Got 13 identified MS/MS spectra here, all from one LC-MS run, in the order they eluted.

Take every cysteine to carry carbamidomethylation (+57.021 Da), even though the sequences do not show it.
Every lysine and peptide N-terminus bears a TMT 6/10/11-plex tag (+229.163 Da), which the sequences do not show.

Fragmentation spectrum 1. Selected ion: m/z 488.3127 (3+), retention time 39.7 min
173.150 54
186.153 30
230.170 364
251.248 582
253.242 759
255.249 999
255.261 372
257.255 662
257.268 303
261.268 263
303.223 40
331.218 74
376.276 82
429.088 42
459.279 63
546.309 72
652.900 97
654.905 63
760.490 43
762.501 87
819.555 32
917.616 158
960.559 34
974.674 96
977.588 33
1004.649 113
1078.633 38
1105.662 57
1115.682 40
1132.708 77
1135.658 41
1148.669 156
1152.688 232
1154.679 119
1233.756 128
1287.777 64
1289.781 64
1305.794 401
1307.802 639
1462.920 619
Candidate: TQSPSKK
Conf.: 90%
Formula: C56[13C]12H118N13[15N]3O18
Bond coverage: 4 of 6
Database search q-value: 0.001
Observed mass: 1461.916 Da
Stretches of unproven order: P4-K6
Fragment matches: tag ion (230.17), a1 (303.22), b1 (331.22), y1 (376.28), b2 (459.28), b3 (546.31), y4 (917.62), y5 (1004.65), y6-NH3 (1115.68), y6 (1132.71), parent (1462.92)

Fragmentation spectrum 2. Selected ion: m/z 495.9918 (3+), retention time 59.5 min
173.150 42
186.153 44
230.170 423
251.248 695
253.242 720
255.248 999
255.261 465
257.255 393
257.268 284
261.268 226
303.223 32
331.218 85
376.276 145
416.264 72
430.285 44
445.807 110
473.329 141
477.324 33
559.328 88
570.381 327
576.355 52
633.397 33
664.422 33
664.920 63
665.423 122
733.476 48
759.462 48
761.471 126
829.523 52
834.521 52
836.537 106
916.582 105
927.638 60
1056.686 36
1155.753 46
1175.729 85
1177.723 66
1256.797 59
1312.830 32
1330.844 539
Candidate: TVEKPPK
Conf.: 99%
Formula: C60[13C]12H123N12[15N]3O17
Bond coverage: 6 of 6
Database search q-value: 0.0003
Observed mass: 1484.954 Da
Stretches of unproven order: none
Fragment matches: tag ion (230.17), a1 (303.22), b1 (331.22), y1 (376.28), b2 (430.29), y2 (473.33), b3 (559.33), y3 (570.38), b4 (916.58), y4 (927.64), y5 (1056.69), y6 (1155.75)

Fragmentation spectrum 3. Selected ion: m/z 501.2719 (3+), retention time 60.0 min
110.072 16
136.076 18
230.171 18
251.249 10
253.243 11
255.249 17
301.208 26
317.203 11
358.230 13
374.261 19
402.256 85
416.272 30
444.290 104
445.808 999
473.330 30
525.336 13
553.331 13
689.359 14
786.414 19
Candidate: SVHYPGEAVGTR
Conf.: 90%
Formula: C63[13C]4H105N18[15N]O20
Bond coverage: 5 of 11
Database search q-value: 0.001
Observed mass: 1500.794 Da
Stretches of unproven order: G6-R12
Fragment matches: imm(H) (110.07), imm(Y) (136.08), tag ion (230.17), b1 (317.20), b2 (416.27), a3 (525.34), b3 (553.33), y7 (689.36), y8 (786.41)

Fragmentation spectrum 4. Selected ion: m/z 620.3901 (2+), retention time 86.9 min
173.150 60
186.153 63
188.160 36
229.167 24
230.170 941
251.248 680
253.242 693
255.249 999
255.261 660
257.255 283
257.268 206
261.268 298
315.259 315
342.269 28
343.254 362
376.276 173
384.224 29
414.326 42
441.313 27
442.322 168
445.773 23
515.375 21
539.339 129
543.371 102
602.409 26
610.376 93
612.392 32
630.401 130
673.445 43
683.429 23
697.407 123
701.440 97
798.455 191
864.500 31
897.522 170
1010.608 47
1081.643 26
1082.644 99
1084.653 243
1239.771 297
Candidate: IVTSAYK
Conf.: 99%
Formula: C52[13C]8H100N10[15N]2O15
Bond coverage: 6 of 6
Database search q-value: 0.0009
Observed mass: 1238.766 Da
Stretches of unproven order: none
Fragment matches: tag ion (230.17), a1 (315.26), b1 (343.25), y1 (376.28), a2 (414.33), b2 (442.32), a3 (515.38), y2 (539.34), b3 (543.37), a4 (602.41), y3 (610.38), b4-H2O (612.39), b4 (630.40), a5 (673.45), b5-H2O (683.43), y4 (697.41), b5 (701.44), y5 (798.46), b6 (864.50), y6 (897.52), parent (1239.77)

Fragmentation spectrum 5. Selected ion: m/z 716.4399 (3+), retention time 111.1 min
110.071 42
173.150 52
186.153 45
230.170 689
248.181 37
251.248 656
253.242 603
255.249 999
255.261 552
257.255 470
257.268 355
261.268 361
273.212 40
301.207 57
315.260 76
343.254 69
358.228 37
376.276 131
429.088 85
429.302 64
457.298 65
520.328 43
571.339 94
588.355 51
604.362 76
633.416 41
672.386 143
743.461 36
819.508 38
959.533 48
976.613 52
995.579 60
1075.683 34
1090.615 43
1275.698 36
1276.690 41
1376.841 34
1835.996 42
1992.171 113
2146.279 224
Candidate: AGVNTVTSLVENKK
Conf.: 90%
Formula: C86[13C]12H170N21[15N]3O28
Bond coverage: 10 of 13
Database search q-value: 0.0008
Observed mass: 2146.298 Da
Stretches of unproven order: T7-S8, E11-K13
Fragment matches: tag ion (230.17), a1 (273.21), b1 (301.21), b2 (358.23), y1 (376.28), a3 (429.30), b3 (457.30), b4 (571.34), b5 (672.39), b8 (959.53), y4 (976.61), y5 (1075.68), y8 (1376.84)

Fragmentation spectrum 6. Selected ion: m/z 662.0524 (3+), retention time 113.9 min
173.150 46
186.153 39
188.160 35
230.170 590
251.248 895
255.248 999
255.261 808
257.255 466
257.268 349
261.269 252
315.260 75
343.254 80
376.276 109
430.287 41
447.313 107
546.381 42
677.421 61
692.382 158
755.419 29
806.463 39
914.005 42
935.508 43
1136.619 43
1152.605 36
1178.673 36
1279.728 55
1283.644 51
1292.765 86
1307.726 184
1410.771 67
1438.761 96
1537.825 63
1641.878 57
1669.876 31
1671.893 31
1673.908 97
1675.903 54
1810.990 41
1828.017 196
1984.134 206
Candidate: LSFDKEEMVAK
Conf.: 99%
Formula: C81[13C]12H153N16[15N]3O25S
Bond coverage: 9 of 10
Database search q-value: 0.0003
Observed mass: 1983.135 Da
Stretches of unproven order: F3-D4
Fragment matches: tag ion (230.17), a1 (315.26), b1 (343.25), y1 (376.28), b2 (430.29), y2 (447.31), y3 (546.38), y4 (677.42), b4 (692.38), y5 (806.46), y6 (935.51), b6 (1178.67), a7 (1279.73), y7 (1292.77), b7 (1307.73), a8 (1410.77), b8 (1438.76), b9 (1537.83), y10 (1641.88), parent (1984.13)

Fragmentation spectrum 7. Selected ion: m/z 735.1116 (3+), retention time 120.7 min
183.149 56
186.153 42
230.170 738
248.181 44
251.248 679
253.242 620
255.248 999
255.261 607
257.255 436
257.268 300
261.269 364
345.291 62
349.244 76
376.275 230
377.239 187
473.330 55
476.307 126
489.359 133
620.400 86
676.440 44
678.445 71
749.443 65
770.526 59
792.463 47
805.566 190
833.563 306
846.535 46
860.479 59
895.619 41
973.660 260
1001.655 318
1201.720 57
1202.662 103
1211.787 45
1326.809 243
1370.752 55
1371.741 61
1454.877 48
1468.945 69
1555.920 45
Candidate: FVKPAPIDQEMLK
Conf.: 99%
Formula: C94[13C]12H174N19[15N]3O25S
Bond coverage: 10 of 12
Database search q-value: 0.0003
Observed mass: 2202.313 Da
Stretches of unproven order: P4-A5, P6-I7
Fragment matches: tag ion (230.17), a1 (349.24), y1 (376.28), b1 (377.24), b2 (476.31), y2 (489.36), y3 (620.40), y4 (749.44), b10++ (792.46), a3 (805.57), b3 (833.56), y5-NH3 (860.48), a5 (973.66), b5 (1001.66), y8 (1202.66), b7 (1211.79), b8 (1326.81), y10 (1370.75), b9 (1454.88)

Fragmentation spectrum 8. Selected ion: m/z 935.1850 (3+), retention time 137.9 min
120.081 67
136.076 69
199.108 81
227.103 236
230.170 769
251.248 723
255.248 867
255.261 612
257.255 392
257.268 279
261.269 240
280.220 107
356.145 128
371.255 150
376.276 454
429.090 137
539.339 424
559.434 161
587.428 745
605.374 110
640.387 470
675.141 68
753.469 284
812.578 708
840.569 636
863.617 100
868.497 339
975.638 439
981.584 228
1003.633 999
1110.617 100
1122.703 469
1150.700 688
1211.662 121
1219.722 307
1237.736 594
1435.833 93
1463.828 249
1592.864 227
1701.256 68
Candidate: KPGVYFSPEETELDLTYK
Conf.: 99%
Formula: C122[13C]12H206N23[15N]3O38
Bond coverage: 15 of 17
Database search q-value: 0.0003
Observed mass: 2802.533 Da
Stretches of unproven order: P2-G3, P8-E9
Fragment matches: imm(F) (120.08), imm(Y) (136.08), internal PE-CO (199.11), internal PE (227.10), tag ion (230.17), internal PEE (356.15), b3++ (371.26), y1 (376.28), y2 (539.34), a1 (559.43), b1 (587.43), y3 (640.39), y4 (753.47), a4 (812.58), b4 (840.57), y5 (868.50), a5 (975.64), y6 (981.58), b5 (1003.63), y7 (1110.62), a6 (1122.70), b6 (1150.70), y8 (1211.66), b7-H2O (1219.72), b7 (1237.74), a9 (1435.83), b9 (1463.83), b10 (1592.86)

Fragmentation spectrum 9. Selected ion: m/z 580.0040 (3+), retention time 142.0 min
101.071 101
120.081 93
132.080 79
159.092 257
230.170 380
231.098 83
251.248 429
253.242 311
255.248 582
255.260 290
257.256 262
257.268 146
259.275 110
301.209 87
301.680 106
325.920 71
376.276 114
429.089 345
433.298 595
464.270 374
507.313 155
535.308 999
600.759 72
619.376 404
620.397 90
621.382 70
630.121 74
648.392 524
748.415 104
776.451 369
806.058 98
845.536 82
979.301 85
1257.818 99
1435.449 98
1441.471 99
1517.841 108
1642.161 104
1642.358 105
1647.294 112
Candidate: AYALQLTEWGK
Conf.: 99%
Formula: C76[13C]8H130N16[15N]2O21
Bond coverage: 9 of 10
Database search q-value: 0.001
Observed mass: 1736.990 Da
Stretches of unproven order: L6-T7
Fragment matches: imm(Q) (101.07), imm(W) (159.09), tag ion (230.17), internal TE (231.10), b1 (301.21), y3-NH3++ (301.68), y1 (376.28), y2 (433.30), b2 (464.27), a3 (507.31), b3 (535.31), y3 (619.38), a4 (620.40), b4 (648.39), y4 (748.42), b5 (776.45)

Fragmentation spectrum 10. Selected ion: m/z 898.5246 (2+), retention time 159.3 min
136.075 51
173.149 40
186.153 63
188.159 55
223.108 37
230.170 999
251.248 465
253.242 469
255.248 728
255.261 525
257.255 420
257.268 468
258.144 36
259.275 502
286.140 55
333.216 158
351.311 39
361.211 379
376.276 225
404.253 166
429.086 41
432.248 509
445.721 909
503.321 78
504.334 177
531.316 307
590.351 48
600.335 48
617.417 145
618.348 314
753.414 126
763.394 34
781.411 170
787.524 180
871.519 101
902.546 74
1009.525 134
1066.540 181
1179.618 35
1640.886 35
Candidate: MAVSYIDGILQK
Conf.: 99%
Formula: C76[13C]8H140N16[15N]2O22S
Bond coverage: 11 of 11
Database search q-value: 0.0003
Observed mass: 1795.035 Da
Stretches of unproven order: none
Fragment matches: imm(Y) (136.08), tag ion (230.17), internal AVS (258.14), internal IDG (286.14), a1 (333.22), b1 (361.21), y1 (376.28), a2 (404.25), b2 (432.25), a3 (503.32), y2 (504.33), b3 (531.32), a4 (590.35), b4-H2O (600.34), y3 (617.42), b4 (618.35), a5 (753.41), b5-H2O (763.39), b5 (781.41), y5 (787.52), y6 (902.55), b7 (1009.53), b8 (1066.54), b9 (1179.62)

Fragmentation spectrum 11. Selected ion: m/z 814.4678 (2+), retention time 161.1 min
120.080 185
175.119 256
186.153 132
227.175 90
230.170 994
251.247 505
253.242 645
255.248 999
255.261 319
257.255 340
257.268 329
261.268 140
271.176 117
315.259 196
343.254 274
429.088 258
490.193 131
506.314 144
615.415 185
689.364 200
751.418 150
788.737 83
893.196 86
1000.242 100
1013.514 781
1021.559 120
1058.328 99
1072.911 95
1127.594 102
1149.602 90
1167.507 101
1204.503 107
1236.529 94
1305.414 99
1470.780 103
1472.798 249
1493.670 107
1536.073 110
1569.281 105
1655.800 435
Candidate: LYTGSFDIITLR
Conf.: 99%
Formula: C73[13C]4H123N16[15N]O21
Bond coverage: 6 of 11
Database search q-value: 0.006
Observed mass: 1626.921 Da
Stretches of unproven order: G4-S5, F6-D7, I8-L11
Fragment matches: imm(F) (120.08), y1 (175.12), tag ion (230.17), y2-NH3 (271.18), a1 (315.26), b1 (343.25), b2 (506.31), y5 (615.42), b5 (751.42), b7 (1013.51), y9 (1021.56)

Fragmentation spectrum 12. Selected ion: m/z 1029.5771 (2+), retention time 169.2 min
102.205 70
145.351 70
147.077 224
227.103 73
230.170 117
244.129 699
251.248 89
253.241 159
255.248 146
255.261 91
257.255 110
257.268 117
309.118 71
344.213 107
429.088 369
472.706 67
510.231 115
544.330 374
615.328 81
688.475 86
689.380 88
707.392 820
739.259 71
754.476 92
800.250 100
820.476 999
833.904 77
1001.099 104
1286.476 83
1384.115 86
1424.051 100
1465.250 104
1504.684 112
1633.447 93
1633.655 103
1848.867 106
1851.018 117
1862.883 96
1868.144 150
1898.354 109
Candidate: NVTYLPSGQGTLLQLPQ
Conf.: 90%
Formula: C90[13C]4H153N22[15N]O28
Bond coverage: 6 of 16
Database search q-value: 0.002
Observed mass: 2057.140 Da
Stretches of unproven order: V2-T3, P6-L15
Fragment matches: y1 (147.08), y2-NH3 (227.10), tag ion (230.17), y2 (244.13), b1 (344.21), b3 (544.33), b4-H2O (689.38), b4 (707.39), b5 (820.48)

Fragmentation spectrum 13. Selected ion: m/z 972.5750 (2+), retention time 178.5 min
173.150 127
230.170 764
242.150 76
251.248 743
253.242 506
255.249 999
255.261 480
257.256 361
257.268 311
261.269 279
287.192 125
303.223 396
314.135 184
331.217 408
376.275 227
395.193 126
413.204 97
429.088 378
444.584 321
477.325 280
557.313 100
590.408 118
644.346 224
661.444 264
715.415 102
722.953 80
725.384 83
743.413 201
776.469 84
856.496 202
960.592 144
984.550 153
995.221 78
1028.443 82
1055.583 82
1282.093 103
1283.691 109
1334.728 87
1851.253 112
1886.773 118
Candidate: TPESVLQAIDAITK
Conf.: 99%
Formula: C81[13C]8H152N18[15N]2O27
Bond coverage: 12 of 13
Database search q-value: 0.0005
Observed mass: 1943.135 Da
Stretches of unproven order: P2-E3
Fragment matches: tag ion (230.17), a1 (303.22), internal PES (314.14), b1 (331.22), y1 (376.28), internal PESV (413.20), y2 (477.33), b3 (557.31), y3 (590.41), b4 (644.35), y4 (661.44), a5 (715.42), b5 (743.41), y5 (776.47), b6 (856.50), y7 (960.59), b7 (984.55), b8 (1055.58), b10 (1283.69)

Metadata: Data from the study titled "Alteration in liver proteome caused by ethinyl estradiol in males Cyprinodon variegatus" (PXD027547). The origin of the sample is Cyprinodon variegatus. Digestion enzyme: trypsin. For these measurements the instrument was LTQ Orbitrap Elite.